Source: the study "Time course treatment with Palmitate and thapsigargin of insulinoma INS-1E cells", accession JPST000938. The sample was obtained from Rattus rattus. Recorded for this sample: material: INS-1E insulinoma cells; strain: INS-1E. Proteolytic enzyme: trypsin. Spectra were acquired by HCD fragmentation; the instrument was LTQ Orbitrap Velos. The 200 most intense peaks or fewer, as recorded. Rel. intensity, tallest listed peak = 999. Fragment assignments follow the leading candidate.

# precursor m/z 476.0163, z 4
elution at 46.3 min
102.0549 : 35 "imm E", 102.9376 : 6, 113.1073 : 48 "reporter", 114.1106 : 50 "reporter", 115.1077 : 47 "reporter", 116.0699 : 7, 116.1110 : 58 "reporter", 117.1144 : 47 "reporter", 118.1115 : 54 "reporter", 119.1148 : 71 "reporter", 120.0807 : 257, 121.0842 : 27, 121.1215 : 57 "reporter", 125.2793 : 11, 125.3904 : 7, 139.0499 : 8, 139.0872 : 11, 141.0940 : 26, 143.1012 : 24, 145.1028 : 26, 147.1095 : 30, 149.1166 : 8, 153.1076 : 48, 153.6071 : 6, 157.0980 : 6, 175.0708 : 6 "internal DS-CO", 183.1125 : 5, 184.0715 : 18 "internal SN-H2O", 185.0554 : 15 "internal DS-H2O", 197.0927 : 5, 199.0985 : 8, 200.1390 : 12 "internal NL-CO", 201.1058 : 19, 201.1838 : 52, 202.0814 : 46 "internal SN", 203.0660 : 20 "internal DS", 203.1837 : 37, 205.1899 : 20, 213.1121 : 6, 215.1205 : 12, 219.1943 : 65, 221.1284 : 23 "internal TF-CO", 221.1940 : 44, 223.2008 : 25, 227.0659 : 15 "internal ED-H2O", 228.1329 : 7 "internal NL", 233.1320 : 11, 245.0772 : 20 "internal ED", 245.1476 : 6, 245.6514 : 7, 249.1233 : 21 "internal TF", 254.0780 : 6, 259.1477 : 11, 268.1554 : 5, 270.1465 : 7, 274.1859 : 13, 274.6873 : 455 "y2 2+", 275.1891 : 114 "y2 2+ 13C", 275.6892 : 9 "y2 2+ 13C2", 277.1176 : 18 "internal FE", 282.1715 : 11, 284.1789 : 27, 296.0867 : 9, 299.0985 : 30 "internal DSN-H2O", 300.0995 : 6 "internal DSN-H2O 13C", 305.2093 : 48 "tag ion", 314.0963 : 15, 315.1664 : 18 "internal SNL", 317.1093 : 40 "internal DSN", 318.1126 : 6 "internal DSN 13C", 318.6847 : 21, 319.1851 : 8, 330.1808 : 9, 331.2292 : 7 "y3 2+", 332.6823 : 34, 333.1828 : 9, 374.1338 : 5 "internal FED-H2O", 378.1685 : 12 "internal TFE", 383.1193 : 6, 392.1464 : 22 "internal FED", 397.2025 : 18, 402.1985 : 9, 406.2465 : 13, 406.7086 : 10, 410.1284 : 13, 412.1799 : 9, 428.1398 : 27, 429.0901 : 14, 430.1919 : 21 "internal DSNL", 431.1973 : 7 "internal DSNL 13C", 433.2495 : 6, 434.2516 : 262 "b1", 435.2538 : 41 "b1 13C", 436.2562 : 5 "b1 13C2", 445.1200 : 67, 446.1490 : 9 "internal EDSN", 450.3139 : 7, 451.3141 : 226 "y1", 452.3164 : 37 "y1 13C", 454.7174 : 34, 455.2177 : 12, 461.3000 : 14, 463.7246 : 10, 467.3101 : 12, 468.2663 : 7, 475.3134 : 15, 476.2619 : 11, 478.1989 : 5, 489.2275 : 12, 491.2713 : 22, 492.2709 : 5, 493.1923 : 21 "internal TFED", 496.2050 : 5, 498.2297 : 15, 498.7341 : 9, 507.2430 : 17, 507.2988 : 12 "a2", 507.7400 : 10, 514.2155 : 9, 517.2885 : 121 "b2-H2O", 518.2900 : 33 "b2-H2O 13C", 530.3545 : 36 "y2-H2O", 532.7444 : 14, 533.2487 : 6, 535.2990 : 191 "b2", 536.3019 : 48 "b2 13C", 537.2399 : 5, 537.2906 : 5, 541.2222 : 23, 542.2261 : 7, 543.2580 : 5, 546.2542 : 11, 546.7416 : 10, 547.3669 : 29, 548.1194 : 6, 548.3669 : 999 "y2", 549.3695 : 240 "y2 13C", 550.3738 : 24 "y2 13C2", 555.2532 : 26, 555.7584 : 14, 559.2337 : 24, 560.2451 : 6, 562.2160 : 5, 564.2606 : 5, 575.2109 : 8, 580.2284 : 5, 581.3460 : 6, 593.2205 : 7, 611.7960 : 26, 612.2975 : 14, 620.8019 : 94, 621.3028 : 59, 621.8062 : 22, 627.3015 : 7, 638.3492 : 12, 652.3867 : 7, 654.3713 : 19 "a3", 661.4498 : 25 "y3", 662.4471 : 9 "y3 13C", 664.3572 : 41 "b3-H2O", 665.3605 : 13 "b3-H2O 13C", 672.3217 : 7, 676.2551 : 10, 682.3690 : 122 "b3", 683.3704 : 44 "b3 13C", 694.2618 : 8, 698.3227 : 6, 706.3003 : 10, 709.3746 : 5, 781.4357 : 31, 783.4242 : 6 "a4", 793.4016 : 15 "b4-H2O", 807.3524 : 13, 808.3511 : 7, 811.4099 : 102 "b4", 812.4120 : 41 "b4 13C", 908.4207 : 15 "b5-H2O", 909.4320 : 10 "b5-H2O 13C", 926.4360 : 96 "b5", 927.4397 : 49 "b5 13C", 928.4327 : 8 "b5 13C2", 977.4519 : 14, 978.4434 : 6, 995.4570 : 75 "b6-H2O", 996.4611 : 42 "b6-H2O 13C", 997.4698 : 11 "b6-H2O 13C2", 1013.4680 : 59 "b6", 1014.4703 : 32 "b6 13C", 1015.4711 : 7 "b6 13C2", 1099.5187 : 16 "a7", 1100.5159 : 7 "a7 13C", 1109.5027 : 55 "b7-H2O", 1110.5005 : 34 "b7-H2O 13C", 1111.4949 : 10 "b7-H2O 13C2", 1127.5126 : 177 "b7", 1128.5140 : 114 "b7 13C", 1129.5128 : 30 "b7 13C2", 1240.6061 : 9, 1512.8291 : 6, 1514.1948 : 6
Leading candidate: (itraq8)-ETFEDSNLLPK(itraq8) [99%]
Chemical formula: C71[13C]14H137N19[15N]2O27
Calculated mass: 1900.0403 Da
Mass error: -2.2 ppm
Bonds covered: 10 of 10
From protein: Asparagine synthetase [glutamine-hydrolyzing] (Asns, P49088)
Residues: 450-460
Measured neutral mass: 1900.036 Da